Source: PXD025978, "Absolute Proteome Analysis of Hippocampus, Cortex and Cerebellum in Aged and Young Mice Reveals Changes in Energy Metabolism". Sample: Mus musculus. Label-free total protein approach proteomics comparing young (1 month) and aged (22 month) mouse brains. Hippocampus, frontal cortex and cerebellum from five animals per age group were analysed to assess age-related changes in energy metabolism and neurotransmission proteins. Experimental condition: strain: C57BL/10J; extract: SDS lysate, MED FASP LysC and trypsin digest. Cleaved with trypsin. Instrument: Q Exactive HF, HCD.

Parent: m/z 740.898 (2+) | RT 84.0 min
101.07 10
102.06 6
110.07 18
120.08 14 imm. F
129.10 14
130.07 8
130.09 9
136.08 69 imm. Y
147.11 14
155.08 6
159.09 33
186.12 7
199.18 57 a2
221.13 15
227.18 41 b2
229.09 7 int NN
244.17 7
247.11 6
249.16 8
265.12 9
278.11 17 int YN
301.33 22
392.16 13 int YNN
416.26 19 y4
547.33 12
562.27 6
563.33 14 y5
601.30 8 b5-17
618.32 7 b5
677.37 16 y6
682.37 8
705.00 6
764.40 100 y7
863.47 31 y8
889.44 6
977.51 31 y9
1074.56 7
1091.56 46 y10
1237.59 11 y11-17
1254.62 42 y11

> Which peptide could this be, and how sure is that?
LLYNNVSNFGRLA
Probability: 99%
Lower-ranked matches: nothing close

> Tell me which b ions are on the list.
b2 and b5.